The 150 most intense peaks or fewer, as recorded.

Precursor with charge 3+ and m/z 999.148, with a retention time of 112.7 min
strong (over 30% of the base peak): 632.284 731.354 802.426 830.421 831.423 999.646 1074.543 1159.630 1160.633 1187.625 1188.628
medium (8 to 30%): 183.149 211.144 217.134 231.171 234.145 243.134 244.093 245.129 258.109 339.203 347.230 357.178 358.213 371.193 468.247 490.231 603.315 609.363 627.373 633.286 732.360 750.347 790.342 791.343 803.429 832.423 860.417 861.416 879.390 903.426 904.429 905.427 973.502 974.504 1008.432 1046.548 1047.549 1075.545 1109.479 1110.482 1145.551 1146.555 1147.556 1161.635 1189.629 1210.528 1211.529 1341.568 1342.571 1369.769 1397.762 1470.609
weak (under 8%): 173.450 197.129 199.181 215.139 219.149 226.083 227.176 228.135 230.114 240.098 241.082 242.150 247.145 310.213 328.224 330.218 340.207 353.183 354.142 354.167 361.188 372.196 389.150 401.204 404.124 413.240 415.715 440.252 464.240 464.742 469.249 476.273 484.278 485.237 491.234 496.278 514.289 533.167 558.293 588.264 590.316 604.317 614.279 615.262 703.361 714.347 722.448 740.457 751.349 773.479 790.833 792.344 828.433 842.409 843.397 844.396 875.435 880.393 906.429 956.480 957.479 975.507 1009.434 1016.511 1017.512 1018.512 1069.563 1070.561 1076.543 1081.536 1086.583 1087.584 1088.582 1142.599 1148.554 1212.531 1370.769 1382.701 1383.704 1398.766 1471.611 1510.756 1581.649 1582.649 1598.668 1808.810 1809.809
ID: RMGATDVVPFLPIQEMTTEEC(+57.02)NEISK
Conf.: 99%
Other contenders: none in contention
Matched intensity: 70%
Bond coverage: 18 of 25
Residues whose order the peaks leave open: R1-D6, P12-I13, S25-K26
Peak annotations: y2 +SK 234.145; y3 +I 347.230; y4 +E 476.273; y5 +N 590.316; y6 +C(+57.02) 750.347; y7 +E 879.390; y8 +E 1008.432; y9 +T 1109.479; y10 +T 1210.528; y11 +M 1341.568; y12 +E 1470.609; y13 +Q 1598.668; y15 +PI 1808.810; b6 632.284; b7 +V 731.354; b8 +V 830.421; b8^2 415.715; b9^2 +P 464.240; b10 +F 1074.543; b11 +L 1187.625; b13 +PI 1397.762; y13-NH3 1581.649; y13-H2O^2 790.833; b6-H2O 614.279; b6-NH3 615.262; b7-H2O^2 357.178; a7 703.361; a8 802.426; a10 1046.548; a11 1159.630; a13 1369.769; internal-LP-CO 183.149; internal-VP 197.129; internal-LP 211.144; internal-EI-CO 215.139; internal-PF-CO 217.134; internal-NE-H2O 226.083; internal-GAT 230.114; internal-QE-H2O 240.098; internal-IQ 242.150; internal-EI 243.134; internal-NE 244.093; internal-PF 245.129; internal-QE 258.109; internal-PIQ 339.203; internal-IQE-H2O 353.183; internal-PFL 358.213; internal-IQE 371.193; internal-QEM 389.150; internal-EC(+57.02)N 404.124; internal-PIQE 468.247; internal-EEC(+57.02)N 533.167; internal-PIQ iso1 340.207; internal-IQE iso1 372.196; b9^2 iso1 464.742; internal-PIQE iso1 469.249; b6 iso1 633.286; b7 iso1 732.360; y6 iso1 751.349; a8 iso1 803.429; b8 iso1 831.423; b8 iso2 832.423; y7 iso1 880.393; y8 iso1 1009.434; a10 iso1 1047.549; b10 iso1 1075.545; b10 iso2 1076.543; y9 iso1 1110.482; a11 iso1 1160.633; a11 iso2 1161.635; b11 iso1 1188.628; b11 iso2 1189.629; y10 iso1 1211.529; y10 iso2 1212.531; y11 iso1 1342.571; a13 iso1 1370.769; b13 iso1 1398.766; y12 iso1 1471.611; y13-NH3 iso1 1582.649; y15 iso1 1809.809

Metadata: The sample was prepared from Fusobacterium nucleatum subsp. nucleatum ATCC 23726. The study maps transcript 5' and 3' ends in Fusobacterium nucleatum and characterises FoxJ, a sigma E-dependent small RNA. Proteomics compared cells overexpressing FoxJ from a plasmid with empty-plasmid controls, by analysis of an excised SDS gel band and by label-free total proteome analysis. The sample: strain: ATCC 23726; material: cells; genome: NZ_CP028109.1. The sample was digested using trypsin. Peptides were fragmented with HCD and the spectra were recorded on Orbitrap Fusion.